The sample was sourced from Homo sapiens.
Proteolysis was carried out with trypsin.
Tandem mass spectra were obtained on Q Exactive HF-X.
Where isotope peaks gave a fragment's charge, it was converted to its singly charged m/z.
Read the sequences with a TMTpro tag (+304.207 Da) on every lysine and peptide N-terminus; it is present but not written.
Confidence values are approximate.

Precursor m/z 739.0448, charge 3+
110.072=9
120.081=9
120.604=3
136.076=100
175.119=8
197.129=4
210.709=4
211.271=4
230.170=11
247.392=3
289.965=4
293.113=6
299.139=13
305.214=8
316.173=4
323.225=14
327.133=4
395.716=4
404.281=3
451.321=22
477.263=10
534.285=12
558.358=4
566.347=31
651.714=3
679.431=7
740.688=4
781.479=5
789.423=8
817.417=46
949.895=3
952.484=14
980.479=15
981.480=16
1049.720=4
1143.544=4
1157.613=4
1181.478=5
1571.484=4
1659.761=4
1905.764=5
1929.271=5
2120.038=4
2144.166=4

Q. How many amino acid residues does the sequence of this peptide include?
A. 13 residues long.

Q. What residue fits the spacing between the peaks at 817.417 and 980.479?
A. For a gap of 163.062, the match is tyrosine (Y), with residue mass 163.063.

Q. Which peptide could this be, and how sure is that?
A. GDGPWYYYETIDK
Estimated probability: 0.99
Other contenders: none found

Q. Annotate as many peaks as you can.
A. 451.321 is y1 +K; 566.347 is y2 +D; 679.431 is y3 +I; 477.263 is b2 +GD; 534.285 is b3 +G; 817.417 is b5 +PW; 980.479 is b6 +Y; 1143.544 is b7 +Y; 789.423 is a5; 952.484 is a6; 293.113 is int(YE); 299.139 is int(YY-CO); 327.133 is int(YY); 136.076 is Y immonium; 305.214 is cleaved tag; 981.480 is b6 13C